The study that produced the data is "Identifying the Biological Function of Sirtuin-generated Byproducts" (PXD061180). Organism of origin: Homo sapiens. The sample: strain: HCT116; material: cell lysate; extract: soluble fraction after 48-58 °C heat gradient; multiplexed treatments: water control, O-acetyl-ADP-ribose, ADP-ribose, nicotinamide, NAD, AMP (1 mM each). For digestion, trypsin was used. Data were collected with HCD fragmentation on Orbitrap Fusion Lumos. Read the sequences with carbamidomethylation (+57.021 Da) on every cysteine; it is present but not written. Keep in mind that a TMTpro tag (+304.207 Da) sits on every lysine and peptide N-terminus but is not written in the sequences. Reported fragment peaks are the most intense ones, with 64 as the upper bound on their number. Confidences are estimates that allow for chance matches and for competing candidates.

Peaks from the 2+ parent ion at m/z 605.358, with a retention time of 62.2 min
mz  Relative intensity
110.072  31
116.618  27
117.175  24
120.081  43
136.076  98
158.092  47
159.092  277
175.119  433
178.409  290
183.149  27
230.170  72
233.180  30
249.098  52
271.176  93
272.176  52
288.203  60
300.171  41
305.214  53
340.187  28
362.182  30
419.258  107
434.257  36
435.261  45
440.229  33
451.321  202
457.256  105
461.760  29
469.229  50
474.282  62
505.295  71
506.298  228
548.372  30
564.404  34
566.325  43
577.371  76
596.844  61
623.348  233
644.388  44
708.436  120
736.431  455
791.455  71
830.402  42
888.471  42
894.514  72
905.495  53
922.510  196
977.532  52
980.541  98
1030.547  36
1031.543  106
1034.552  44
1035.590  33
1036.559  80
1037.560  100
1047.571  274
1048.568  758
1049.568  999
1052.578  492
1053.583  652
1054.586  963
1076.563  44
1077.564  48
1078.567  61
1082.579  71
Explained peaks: 120.081 F immonium, 158.092 y1-NH3, 159.092 W immonium, 175.119 y1, 271.176 y2-NH3, 288.203 y2, 305.214 intact tag, 419.258 b1, 457.256 y3-NH3, 474.282 y3, 566.325 b2, 596.844 parent-NH3^2, 623.348 b3, 644.388 y5, 708.436 a4, 736.431 b4, 791.455 y6, 894.514 a5, 922.510 b5, 1035.590 b6
Candidate sequences:
#1 NFGIWLR: 0.99
Modifications: only the fixed ones; Molecular formula: C52[13C]7H89N13[15N]2O12; Calculated mass: 1208.6991 Da; Bond coverage: 6 of 6; Observed mass: 1208.701 Da; Order taken from the database: none